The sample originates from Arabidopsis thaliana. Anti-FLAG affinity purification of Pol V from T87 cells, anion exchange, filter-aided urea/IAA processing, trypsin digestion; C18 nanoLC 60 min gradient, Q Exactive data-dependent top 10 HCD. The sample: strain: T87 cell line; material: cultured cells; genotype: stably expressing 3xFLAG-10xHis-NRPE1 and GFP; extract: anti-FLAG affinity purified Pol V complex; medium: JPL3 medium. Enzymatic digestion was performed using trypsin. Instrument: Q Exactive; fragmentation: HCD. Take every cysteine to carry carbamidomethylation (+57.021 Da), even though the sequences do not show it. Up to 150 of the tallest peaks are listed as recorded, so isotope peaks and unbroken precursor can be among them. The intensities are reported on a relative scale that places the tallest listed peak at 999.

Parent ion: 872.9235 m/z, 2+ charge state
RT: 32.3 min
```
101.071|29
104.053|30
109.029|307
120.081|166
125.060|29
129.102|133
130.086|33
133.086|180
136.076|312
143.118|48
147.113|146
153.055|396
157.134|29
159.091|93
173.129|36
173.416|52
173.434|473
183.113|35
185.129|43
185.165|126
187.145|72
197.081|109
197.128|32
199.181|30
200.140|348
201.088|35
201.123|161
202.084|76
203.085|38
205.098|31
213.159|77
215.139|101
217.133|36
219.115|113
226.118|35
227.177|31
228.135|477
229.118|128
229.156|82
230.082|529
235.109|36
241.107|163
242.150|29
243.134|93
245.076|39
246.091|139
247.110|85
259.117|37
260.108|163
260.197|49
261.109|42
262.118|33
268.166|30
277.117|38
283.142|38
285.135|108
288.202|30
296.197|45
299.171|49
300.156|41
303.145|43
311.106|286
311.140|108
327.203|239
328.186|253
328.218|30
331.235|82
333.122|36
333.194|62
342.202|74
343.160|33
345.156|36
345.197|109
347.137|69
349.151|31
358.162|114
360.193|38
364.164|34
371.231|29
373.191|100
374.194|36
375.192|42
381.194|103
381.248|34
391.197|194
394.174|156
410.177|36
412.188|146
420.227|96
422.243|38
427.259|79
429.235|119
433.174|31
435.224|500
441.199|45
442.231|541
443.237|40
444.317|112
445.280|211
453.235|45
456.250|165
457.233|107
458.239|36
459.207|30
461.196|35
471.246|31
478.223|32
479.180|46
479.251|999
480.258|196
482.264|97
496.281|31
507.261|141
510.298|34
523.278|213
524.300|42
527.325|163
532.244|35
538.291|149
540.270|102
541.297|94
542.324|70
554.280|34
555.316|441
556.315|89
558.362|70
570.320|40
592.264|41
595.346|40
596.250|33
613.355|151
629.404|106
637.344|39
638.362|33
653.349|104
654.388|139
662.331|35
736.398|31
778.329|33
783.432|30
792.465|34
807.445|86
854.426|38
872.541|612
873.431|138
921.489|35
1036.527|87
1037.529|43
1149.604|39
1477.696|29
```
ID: YM[Oxidation]VDAIDEYAIGQLK
Estimated probability: 55%
Alternative assignments: something else, probability 45%
Neutral mass: 1743.832 Da
Peaks accounted for: Q immonium (101.071), M immonium (104.053), y1-H2O (129.102), y1-NH3 (130.086), Y immonium (136.076), y1 (147.113), b2-CH4SO (247.110), y2 (260.197), b2 (311.106), y3-NH3 (371.231), b3 (410.177), y4 (445.280), b5-CH4SO (532.244), y5 (558.362), b5 (596.250), y6 (629.404), y7 (792.465), y8 (921.489), y9 (1036.527), y9 iso1 (1037.529), y10 (1149.604)